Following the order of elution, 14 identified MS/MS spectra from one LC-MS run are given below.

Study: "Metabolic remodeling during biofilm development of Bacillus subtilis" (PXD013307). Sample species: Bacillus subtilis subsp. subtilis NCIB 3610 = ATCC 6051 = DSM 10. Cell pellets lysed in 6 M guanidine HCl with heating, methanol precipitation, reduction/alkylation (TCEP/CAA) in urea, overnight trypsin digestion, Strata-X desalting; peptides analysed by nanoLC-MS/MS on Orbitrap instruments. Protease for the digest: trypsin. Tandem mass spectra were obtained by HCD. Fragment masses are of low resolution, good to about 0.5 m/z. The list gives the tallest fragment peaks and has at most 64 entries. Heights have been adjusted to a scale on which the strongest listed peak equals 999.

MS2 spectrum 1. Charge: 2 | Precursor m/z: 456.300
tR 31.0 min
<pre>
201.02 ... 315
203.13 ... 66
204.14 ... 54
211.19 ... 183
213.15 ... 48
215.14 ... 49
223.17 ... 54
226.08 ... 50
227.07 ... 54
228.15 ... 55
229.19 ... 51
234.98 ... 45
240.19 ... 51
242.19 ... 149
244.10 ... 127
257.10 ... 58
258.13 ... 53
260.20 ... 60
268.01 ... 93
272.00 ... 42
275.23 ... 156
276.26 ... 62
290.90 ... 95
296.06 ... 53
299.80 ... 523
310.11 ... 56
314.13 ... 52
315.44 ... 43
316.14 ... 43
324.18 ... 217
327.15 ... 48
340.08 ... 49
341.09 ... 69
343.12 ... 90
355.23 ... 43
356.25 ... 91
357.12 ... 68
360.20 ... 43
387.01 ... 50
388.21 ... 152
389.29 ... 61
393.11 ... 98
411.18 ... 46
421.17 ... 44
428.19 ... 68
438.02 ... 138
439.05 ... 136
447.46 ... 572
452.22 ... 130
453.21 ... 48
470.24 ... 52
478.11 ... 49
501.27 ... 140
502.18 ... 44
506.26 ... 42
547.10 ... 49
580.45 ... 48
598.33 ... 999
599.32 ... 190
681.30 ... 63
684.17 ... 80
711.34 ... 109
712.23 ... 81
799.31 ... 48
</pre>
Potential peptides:
1. EALPLLKK, near certain, 99%
Monoisotopic mass: 910.5852 Da
Share of listed intensity explained: 52%
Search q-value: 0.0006
Order not fixed by the main ion series: E1-A2
Peak annotations: 275.23 is y2; 388.21 is y3; 501.27 is y4; 598.33 is y5; 299.80 is y5++; 711.34 is y6; 356.25 is y6++; 201.02 is b2; 314.13 is b3; 411.18 is b4; 257.10 is y2-H2O; 296.06 is b3-H2O; 393.11 is b4-H2O; 506.26 is b5-H2O; 447.46 is precursor-H2O++; 502.18 is y4 M+1; 599.32 is y5 M+1

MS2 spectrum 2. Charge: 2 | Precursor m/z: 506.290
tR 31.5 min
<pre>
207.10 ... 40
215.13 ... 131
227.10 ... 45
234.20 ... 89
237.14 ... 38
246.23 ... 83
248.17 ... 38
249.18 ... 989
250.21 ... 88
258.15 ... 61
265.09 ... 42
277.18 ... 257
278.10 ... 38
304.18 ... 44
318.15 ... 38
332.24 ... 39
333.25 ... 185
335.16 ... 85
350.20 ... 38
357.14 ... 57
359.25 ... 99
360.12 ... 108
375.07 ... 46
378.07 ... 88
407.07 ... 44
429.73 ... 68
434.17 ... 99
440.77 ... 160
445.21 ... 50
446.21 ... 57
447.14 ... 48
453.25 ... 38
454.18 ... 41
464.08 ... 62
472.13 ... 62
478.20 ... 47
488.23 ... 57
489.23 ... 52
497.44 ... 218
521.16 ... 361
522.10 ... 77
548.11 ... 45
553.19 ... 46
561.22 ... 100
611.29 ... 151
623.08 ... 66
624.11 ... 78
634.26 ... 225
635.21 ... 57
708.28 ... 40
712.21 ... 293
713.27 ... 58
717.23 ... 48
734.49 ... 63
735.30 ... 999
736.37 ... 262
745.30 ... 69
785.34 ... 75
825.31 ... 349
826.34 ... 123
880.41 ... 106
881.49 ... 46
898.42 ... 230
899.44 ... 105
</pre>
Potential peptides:
1. LYTISTSVK, near certain, 99%
Monoisotopic mass: 1010.5648 Da
Share of listed intensity explained: 61%
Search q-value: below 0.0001
Order not fixed by the main ion series: V8-K9
Peak annotations: 246.23 is y2; 333.25 is y3; 434.17 is y4; 521.16 is y5; 634.26 is y6; 735.30 is y7; 898.42 is y8; 277.18 is b2; 378.07 is b3; 717.23 is y7-H2O; 359.25 is y7-H2O++; 880.41 is y8-H2O; 440.77 is y8-H2O++; 360.12 is b3-H2O; 249.18 is a2; 350.20 is a3; 497.44 is precursor-H2O++; 522.10 is y5 M+1; 635.21 is y6 M+1; 736.37 is y7 M+1; 881.49 is y8-H2O M+1; 899.44 is y8 M+1

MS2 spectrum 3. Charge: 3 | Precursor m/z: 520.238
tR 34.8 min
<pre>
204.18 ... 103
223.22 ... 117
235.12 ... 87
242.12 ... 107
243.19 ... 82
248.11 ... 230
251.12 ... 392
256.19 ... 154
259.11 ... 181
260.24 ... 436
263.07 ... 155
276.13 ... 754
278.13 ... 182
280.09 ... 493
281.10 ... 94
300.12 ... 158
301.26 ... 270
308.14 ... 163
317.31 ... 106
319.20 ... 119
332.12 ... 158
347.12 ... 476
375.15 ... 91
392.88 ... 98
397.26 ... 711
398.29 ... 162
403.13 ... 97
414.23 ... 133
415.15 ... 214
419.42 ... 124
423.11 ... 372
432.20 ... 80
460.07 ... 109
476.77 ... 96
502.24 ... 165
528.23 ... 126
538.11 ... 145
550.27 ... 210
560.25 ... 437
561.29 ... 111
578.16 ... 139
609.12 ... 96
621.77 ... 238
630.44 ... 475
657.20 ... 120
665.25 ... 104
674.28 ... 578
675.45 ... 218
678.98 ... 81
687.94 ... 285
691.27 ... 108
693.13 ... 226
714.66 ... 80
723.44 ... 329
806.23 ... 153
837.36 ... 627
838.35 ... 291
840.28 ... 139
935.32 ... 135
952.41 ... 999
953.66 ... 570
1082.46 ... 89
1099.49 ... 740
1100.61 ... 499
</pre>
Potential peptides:
1. IADC(+57.02)FDYNYHLK, near certain, 99%
Monoisotopic mass: 1557.6922 Da
Share of listed intensity explained: 53%
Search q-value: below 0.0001
Order not fixed by the main ion series: L11-K12
Peak annotations: 260.24 is y2; 397.26 is y3; 560.25 is y4; 674.28 is y5; 837.36 is y6; 419.42 is y6++; 280.09 is y6+++; 952.41 is y7; 476.77 is y7++; 1099.49 is y8; 550.27 is y8++; 630.44 is y9++; 687.94 is y10++; 723.44 is y11++; 300.12 is b3; 460.07 is b4; 242.12 is y2-H2O; 1082.46 is y8-NH3; 432.20 is a4; 398.29 is y3 M+1; 561.29 is y4 M+1; 675.45 is y5 M+1; 838.35 is y6 M+1; 1100.61 is y8 M+1

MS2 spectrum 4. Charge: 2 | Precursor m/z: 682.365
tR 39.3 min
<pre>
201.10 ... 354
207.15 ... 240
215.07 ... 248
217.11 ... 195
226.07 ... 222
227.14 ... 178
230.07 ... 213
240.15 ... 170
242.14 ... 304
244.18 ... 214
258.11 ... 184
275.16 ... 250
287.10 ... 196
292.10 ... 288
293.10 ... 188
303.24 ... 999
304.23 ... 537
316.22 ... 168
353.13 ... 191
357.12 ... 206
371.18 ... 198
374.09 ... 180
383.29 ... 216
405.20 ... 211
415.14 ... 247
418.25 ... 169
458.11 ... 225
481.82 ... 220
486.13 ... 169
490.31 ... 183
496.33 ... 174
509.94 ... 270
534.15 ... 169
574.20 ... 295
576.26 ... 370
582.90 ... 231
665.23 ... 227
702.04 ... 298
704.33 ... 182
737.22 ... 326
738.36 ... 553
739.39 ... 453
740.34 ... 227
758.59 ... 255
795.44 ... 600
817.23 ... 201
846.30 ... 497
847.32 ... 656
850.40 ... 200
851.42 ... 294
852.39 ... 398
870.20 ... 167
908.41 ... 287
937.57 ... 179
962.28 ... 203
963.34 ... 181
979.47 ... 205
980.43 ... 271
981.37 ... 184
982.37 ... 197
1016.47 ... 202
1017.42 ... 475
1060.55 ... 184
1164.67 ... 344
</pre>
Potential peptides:
1. ISFGLGNTAEQVK, very likely, 90%
Monoisotopic mass: 1362.7143 Da
Share of listed intensity explained: 13%
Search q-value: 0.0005
Order not fixed by the main ion series: I1-S2, G6-T8, A9-E10, Q11-K13
Peak annotations: 374.09 is y3; 574.20 is y5; 846.30 is y8; 1016.47 is y10; 201.10 is b2; 405.20 is b4; 357.12 is y3-NH3; 486.13 is y4-NH3; 490.31 is a5

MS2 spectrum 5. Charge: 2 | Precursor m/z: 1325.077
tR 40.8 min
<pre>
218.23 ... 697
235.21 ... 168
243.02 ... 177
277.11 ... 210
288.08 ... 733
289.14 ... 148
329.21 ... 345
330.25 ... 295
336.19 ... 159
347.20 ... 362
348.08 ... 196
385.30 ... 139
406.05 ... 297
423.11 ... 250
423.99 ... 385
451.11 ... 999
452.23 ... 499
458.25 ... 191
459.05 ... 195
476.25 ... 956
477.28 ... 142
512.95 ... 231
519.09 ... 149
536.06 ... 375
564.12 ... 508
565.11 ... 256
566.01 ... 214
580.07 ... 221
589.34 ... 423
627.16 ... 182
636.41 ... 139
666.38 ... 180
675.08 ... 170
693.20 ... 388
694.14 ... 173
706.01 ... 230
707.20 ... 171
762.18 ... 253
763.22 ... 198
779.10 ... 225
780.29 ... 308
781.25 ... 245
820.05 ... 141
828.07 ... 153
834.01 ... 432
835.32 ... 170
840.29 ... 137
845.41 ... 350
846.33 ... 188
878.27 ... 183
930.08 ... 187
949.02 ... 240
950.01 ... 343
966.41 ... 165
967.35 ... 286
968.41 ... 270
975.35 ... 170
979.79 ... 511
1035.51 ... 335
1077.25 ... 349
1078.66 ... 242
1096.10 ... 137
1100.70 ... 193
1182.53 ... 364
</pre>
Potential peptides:
1. DGDYIESWQPHDMTEQQIEEAK, near certain, 99%
Monoisotopic mass: 2648.1337 Da
Share of listed intensity explained: 39%
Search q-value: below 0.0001
Order not fixed by the main ion series: D1-D3, Q9-E15, A21-K22
Peak annotations: 218.23 is y2; 347.20 is y3; 476.25 is y4; 589.34 is y5; 845.41 is y7; 288.08 is b3; 451.11 is b4; 564.12 is b5; 693.20 is b6; 780.29 is b7; 966.41 is b8; 329.21 is y3-H2O; 458.25 is y4-H2O; 423.11 is a4; 477.28 is y4 M+1; 694.14 is b6 M+1; 846.33 is y7 M+1

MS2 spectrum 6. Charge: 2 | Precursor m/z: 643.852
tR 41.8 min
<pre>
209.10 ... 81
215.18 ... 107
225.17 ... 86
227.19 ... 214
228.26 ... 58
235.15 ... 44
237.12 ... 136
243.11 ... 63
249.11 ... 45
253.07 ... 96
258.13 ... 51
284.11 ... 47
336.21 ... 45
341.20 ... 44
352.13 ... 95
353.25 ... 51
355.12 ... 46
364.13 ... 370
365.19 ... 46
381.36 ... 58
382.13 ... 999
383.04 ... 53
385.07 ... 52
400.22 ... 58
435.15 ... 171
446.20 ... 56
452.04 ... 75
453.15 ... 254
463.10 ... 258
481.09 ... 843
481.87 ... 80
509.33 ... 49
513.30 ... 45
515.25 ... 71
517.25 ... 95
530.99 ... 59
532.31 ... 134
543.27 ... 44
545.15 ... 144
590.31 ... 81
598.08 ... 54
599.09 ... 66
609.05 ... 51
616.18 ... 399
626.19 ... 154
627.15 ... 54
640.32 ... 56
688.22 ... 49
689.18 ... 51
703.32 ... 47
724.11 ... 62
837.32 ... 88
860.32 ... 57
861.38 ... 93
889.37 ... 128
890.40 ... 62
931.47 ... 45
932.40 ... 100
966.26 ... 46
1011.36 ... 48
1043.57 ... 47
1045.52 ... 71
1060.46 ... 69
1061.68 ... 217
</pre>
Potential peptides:
1. LIEAGDLESIAR, very likely, 90%
Monoisotopic mass: 1285.6878 Da
Share of listed intensity explained: 8%
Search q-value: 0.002
Order not fixed by the main ion series: G5-E8, S9-R12
Peak annotations: 446.20 is y4; 860.32 is y8; 931.47 is y9; 1060.46 is y10; 227.19 is b2; 341.20 is y3-H2O; 1043.57 is y10-NH3; 209.10 is b2-H2O

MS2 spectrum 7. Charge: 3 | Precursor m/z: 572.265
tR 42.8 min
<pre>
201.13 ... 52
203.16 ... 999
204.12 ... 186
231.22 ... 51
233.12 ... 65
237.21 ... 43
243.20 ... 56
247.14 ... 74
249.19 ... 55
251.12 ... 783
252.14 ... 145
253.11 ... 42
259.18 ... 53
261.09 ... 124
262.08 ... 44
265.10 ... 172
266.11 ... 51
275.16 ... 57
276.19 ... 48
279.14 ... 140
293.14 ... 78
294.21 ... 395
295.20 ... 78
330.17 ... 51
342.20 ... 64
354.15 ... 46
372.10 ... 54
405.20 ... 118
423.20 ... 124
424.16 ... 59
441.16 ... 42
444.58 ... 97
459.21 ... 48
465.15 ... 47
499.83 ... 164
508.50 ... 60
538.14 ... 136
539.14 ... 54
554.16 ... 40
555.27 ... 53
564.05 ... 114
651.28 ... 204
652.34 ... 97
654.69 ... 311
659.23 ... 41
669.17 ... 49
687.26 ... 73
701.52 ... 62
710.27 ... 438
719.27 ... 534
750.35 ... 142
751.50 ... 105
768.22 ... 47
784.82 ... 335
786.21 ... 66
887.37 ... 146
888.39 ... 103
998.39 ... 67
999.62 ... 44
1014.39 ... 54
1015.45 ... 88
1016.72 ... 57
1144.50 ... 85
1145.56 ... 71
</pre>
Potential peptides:
1. FMEYEQHVIDEFK, near certain, 99%
Monoisotopic mass: 1713.7709 Da
Share of listed intensity explained: 54%
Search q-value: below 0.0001
Order not fixed by the main ion series: F1-M2, F12-K13
Peak annotations: 294.21 is y2; 423.20 is y3; 538.14 is y4; 651.28 is y5; 750.35 is y6; 887.37 is y7; 444.58 is y7++; 1015.45 is y8; 1144.50 is y9; 654.69 is y10++; 719.27 is y11++; 279.14 is b2; 405.20 is y3-H2O; 261.09 is b2-H2O; 251.12 is a2; 710.27 is y11-H2O++ or y11-NH3++; 784.82 is b12++ or y12++; 539.14 is y4 M+1; 652.34 is y5 M+1; 888.39 is y7 M+1; 1145.56 is y9 M+1

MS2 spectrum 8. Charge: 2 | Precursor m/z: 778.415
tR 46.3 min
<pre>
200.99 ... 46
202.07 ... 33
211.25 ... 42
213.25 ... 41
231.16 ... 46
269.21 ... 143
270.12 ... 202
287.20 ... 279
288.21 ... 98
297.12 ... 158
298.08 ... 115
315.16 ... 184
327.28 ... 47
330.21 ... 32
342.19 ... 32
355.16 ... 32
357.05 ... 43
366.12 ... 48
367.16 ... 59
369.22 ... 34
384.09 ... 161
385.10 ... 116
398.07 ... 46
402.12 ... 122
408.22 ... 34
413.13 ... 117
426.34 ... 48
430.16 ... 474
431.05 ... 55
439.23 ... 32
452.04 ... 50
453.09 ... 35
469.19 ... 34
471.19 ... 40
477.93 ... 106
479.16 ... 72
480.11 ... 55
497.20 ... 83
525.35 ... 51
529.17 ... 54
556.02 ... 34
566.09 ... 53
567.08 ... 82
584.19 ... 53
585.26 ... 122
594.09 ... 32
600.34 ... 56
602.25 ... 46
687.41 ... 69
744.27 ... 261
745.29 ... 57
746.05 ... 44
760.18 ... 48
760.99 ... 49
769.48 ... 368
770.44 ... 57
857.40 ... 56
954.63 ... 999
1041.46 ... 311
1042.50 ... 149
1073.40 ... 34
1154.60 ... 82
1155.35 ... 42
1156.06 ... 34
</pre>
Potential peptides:
1. QWSLSPIGSAVPGTR, near certain, 99%
Monoisotopic mass: 1554.8154 Da
Share of listed intensity explained: 67%
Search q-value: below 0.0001
Order not fixed by the main ion series: Q1-W2, P12-R15
Peak annotations: 430.16 is y4; 529.17 is y5; 600.34 is y6; 687.41 is y7; 744.27 is y8; 857.40 is y9; 954.63 is y10; 477.93 is y10++; 1041.46 is y11; 1154.60 is y12; 315.16 is b2; 402.12 is b3; 602.25 is b5; 413.13 is y4-NH3; 297.12 is b2-H2O; 384.09 is b3-H2O; 497.20 is b4-H2O; 584.19 is b5-H2O; 585.26 is b5-NH3; 287.20 is a2; 769.48 is precursor-H2O++; 431.05 is y4 M+1; 745.29 is y8 M+1; 1042.50 is y11 M+1

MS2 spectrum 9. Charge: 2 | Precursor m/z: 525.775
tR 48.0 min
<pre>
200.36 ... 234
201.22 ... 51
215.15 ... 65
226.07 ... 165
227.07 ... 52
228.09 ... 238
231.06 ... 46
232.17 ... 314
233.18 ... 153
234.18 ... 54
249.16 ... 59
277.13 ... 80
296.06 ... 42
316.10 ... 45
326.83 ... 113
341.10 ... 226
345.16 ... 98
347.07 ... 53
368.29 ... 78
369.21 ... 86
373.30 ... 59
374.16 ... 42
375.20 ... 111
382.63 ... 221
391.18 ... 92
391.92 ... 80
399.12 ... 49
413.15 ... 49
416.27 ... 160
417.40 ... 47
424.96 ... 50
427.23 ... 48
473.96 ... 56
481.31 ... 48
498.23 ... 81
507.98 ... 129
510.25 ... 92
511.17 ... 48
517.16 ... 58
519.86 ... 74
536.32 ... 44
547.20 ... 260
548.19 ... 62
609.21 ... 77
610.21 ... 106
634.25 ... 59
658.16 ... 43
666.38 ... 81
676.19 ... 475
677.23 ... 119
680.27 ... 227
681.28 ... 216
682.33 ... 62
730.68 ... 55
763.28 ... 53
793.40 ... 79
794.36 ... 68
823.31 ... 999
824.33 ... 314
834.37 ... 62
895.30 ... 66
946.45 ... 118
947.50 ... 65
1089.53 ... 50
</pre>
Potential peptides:
1. NLFEMAGLR, near certain, 99%
Monoisotopic mass: 1049.5328 Da
Share of listed intensity explained: 40%
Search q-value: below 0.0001
Order not fixed by the main ion series: N1-L2, L8-R9
Peak annotations: 345.16 is y3; 416.27 is y4; 547.20 is y5; 676.19 is y6; 823.31 is y7; 228.09 is b2; 375.20 is b3; 763.28 is b7; 399.12 is y4-NH3; 347.07 is a3; 417.40 is y4 M+1; 548.19 is y5 M+1; 677.23 is y6 M+1; 824.33 is y7 M+1

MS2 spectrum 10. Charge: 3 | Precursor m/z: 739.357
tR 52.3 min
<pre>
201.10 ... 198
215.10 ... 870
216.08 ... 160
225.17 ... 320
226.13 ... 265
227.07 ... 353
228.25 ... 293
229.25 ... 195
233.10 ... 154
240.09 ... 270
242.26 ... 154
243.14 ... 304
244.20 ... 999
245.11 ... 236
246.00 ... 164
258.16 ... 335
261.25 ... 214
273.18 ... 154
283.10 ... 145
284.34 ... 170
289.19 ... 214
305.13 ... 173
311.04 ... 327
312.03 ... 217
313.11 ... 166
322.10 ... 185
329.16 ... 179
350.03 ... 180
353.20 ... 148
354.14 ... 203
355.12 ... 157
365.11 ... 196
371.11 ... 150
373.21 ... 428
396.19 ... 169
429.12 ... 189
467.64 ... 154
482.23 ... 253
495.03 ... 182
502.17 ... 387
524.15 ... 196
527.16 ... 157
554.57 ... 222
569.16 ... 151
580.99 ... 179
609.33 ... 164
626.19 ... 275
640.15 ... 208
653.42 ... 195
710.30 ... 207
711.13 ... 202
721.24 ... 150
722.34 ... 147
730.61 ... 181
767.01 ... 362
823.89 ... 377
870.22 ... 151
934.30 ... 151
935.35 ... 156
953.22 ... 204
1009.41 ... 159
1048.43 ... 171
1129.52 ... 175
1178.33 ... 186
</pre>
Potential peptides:
1. EIEQALLNEEIDM(+15.99)AVHSMK, very likely, 95%
Monoisotopic mass: 2215.0501 Da
Share of listed intensity explained: 28%
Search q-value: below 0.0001
Order not fixed by the main ion series: E1-I2, E3-A5, D12-V15, S17-K19
Peak annotations: 365.11 is y3; 502.17 is y4; 934.30 is y8; 524.15 is y9++; 350.03 is y9+++; 653.42 is y11++; 710.30 is y12++; 767.01 is y13++; 823.89 is y14++; 243.14 is b2; 225.17 is b2-H2O; 354.14 is b3-H2O; 482.23 is b4-H2O; 215.10 is a2

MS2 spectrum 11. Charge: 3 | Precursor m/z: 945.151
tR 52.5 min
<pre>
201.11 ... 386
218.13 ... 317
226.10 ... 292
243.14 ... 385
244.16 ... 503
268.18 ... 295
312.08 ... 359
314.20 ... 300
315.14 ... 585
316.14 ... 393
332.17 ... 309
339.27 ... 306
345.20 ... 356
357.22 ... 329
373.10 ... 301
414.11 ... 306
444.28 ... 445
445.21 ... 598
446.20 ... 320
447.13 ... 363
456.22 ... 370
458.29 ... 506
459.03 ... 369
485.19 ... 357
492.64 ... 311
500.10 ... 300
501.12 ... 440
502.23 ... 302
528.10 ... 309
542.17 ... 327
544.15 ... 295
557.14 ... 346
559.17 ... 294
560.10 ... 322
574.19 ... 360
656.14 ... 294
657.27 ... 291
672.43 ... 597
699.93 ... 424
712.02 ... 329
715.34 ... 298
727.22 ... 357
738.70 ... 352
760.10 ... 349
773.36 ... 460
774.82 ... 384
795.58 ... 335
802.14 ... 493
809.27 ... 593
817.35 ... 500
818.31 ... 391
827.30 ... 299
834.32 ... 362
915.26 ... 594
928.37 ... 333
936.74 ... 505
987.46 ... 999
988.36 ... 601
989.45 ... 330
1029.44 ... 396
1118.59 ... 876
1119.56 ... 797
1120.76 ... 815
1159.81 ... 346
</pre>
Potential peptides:
1. KRGELMSLISNGGMAAVMGLNEEQVAK, near certain, 99%
Monoisotopic mass: 2832.4296 Da
Share of listed intensity explained: 29%
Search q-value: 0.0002
Order not fixed by the main ion series: K1-M6, S7-L8, I9-G12, M14-A15, G19-L20, N21-E22, Q24-V25, A26-K27
Peak annotations: 218.13 is y2; 445.21 is y4; 574.19 is y5; 817.35 is y7; 987.46 is y9; 1118.59 is y10; 774.82 is y15++; 715.34 is b6; 458.29 is b8++; 672.43 is b13++; 773.36 is b15++; 809.27 is b16++; 268.18 is b2-NH3; 314.20 is a3; 988.36 is y9 M+1

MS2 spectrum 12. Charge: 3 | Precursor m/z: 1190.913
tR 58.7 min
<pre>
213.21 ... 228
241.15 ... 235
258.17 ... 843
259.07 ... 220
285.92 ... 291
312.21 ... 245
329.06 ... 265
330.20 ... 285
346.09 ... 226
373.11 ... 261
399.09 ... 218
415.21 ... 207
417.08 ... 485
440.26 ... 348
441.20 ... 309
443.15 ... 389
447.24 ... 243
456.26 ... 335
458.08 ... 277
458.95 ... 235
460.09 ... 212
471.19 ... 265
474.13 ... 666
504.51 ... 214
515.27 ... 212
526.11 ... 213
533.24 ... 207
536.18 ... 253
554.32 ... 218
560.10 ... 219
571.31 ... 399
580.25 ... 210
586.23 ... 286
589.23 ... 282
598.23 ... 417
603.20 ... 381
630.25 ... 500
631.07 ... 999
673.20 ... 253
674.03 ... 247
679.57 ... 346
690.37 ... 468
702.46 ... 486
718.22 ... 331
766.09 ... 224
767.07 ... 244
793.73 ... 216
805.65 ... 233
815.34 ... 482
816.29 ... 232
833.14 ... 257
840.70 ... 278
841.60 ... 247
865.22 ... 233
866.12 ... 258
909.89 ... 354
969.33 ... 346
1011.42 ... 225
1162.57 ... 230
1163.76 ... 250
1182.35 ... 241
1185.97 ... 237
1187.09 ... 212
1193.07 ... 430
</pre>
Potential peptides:
1. WVDDDAYWPGFSSLIHGDLHPPHILIDQNGR, very likely, 90%
Monoisotopic mass: 3569.7117 Da
Share of listed intensity explained: 35%
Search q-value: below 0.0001
Order not fixed by the main ion series: W1-V2, A6-Y7, W8-I15, H16-H20, H23-I24, N29-R31
Peak annotations: 346.09 is y3; 474.13 is y4; 589.23 is y5; 702.46 is y6; 815.34 is y7; 533.24 is y9++; 1162.57 is y10; 630.25 is y11++; 909.89 is y16++; 285.92 is b2; 631.07 is b5; 865.22 is b7; 329.06 is y3-NH3; 456.26 is y4-H2O; 258.17 is a2; 373.11 is a3; 816.29 is y7 M+1

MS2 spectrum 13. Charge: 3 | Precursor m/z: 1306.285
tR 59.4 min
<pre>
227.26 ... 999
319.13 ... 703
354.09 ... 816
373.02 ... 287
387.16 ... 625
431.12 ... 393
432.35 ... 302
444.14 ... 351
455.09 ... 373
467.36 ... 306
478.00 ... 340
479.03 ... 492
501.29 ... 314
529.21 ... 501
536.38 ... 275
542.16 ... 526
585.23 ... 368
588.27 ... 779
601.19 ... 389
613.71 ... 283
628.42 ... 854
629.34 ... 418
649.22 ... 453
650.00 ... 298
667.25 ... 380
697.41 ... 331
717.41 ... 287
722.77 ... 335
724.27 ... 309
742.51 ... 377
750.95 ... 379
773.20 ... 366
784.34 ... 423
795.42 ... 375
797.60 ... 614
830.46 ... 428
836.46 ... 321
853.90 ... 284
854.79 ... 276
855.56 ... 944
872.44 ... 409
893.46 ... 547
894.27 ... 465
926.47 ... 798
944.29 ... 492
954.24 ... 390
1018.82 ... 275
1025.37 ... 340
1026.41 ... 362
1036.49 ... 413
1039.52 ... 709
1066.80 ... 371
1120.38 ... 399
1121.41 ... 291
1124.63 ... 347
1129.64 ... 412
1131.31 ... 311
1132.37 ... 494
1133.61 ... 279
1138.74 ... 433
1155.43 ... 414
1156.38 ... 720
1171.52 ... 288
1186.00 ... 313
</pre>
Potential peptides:
1. ESHLSLKDDYEVTC(+57.02)PELDELVFAAWDHEGVIGSR, near certain, 99%
Monoisotopic mass: 3915.8261 Da
Share of listed intensity explained: 21%
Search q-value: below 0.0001
Order not fixed by the main ion series: E1-H3, L4-L6, Y10-C14, P15-D18, L20-A23, W25-H27, G29-I31, G32-R34
Peak annotations: 319.13 is y3; 588.27 is y6; 717.41 is y7; 1155.43 is y10; 613.71 is y11++; 1120.38 is y20++; 354.09 is b3; 667.25 is b6; 795.42 is b7; 1025.37 is b9; 1066.80 is b18++; 1131.31 is b19++; 536.38 is b5-H2O; 1171.52 is b10-NH3

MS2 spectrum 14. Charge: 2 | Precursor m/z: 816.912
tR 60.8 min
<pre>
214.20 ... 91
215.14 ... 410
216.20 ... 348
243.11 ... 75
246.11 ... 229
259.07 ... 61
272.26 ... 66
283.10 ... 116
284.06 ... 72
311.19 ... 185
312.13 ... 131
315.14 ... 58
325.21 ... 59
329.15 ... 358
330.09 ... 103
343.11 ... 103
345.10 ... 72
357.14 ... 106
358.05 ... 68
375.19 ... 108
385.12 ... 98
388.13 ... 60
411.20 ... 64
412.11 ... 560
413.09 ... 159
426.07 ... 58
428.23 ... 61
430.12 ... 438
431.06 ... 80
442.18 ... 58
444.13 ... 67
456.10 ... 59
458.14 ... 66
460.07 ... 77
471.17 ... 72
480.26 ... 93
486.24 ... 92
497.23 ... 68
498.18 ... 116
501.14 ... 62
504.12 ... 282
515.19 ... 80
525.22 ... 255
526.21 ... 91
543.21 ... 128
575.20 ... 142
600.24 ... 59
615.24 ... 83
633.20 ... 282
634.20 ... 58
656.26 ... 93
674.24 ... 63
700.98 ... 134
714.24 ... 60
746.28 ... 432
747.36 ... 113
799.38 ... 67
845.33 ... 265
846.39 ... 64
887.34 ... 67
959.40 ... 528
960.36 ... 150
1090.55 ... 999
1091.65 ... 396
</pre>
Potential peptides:
1. DVNTLMNVLEEEVK, near certain, 99%
Monoisotopic mass: 1631.8076 Da
Share of listed intensity explained: 70%
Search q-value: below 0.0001
Order not fixed by the main ion series: D1-V2, V13-K14
Peak annotations: 246.11 is y2; 375.19 is y3; 504.12 is y4; 633.20 is y5; 746.28 is y6; 845.33 is y7; 959.40 is y8; 480.26 is y8++; 1090.55 is y9; 215.14 is b2; 329.15 is b3; 430.12 is b4; 543.21 is b5; 674.24 is b6; 887.34 is b8; 357.14 is y3-H2O; 486.24 is y4-H2O; 615.24 is y5-H2O; 700.98 is y12-H2O++; 311.19 is b3-H2O; 412.11 is b4-H2O; 525.22 is b5-H2O; 656.26 is b6-H2O; 515.19 is a5; 431.06 is b4 M+1; 634.20 is y5 M+1; 747.36 is y6 M+1; 846.39 is y7 M+1; 960.36 is y8 M+1; 1091.65 is y9 M+1